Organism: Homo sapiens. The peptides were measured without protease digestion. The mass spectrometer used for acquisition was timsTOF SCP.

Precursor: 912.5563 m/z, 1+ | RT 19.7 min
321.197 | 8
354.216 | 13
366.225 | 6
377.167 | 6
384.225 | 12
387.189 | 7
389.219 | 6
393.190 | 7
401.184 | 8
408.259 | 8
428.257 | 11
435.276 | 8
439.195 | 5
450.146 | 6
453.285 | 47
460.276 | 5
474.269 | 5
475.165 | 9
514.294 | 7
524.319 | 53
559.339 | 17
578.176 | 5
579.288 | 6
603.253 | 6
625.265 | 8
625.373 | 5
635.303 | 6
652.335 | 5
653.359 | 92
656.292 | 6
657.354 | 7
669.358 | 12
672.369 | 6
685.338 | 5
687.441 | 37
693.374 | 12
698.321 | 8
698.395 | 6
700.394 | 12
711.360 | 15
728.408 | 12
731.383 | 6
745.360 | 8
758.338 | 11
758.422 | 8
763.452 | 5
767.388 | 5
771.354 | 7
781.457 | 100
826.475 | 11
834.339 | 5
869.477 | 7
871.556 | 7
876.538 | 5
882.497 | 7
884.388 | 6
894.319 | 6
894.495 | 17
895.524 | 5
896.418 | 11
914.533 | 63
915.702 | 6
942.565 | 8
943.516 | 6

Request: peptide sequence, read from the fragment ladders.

With m/z 912.5563 and charge 1+, the precursor has a neutral mass of 911.549 Da.

y series from the C-terminal end, starting value H2O + H+ (19.018):
y ion 460.276: +441.258 = a stretch that the mass alone does not identify
y ion 559.339: +99.063 = V
y ion 687.441: +128.102 = K
The last y ion falls 225.12 short of MH+, which corresponds to a gap, perhaps P + Q

b series, read from the N-terminus, starting from a proton (1.007):
b ion 354.216: +353.209 = a stretch that the mass alone does not identify
b ion 453.285: +99.069 = V
b ion 524.319: +71.034 = A
b ion 653.359: +129.040 = E
b ion 781.457: +128.098 = K
MH+ - H2O - last b ion: 113.09 = L/I

From these steps alone: [225.12 Da]KVAEKL. L stands for leucine or isoleucine, which have the same mass.

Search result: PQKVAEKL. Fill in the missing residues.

225.12: PQ, 225.111 by calculation
Calculated mass 911.544 Da; observed 911.549 Da.

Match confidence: 99%
Peak annotations: 460.276 -> y4; 559.339 -> y5; 687.441 -> y6; 354.216 -> b3; 453.285 -> b4; 524.319 -> b5; 653.359 -> b6; 781.457 -> b7; 435.276 -> b4-H2O; 763.452 -> b7-H2O; 625.373 -> a6; 895.524 -> precursor-NH3; 428.257 -> int. KVAE